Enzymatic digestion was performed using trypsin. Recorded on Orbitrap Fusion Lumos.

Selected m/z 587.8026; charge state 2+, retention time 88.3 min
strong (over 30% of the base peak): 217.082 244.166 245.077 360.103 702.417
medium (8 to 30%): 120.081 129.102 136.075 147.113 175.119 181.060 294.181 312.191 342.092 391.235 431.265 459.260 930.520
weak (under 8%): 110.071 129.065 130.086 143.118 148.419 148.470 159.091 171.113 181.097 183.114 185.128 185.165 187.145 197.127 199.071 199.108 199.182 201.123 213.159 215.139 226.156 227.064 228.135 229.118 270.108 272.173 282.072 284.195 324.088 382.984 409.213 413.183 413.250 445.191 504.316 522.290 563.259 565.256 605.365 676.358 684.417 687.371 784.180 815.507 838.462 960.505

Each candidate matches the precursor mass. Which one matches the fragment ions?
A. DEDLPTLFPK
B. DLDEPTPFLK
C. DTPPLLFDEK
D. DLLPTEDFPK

Option A. Ion types: b and y; matched: 9 for A, 5 for B, 2 for C and 4 for D.

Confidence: very strong, 99%
Assignments: 120.081 = imm. F; 129.102 = y1-H2O; 130.086 = y1-NH3; 147.113 = y1; 171.113 = internal-PT-CO; 181.097 = internal-PT-H2O; 187.145 = internal-TL-CO; 197.127 = internal-TL-H2O; 199.108 = internal-PT; 201.123 = internal-DL-CO; 215.139 = internal-TL; 217.082 = a2; 226.156 = y2-H2O; 227.064 = b2-H2O; 229.118 = internal-DL; 244.166 = y2; 245.077 = b2; 294.181 = y5-H2O²⁺; 312.191 = internal-LPT; 342.092 = b3-H2O; 360.103 = b3; 391.235 = y3; 459.260 = internal-PTLF; 504.316 = y4; 605.365 = y5; 702.417 = y6; 815.507 = y7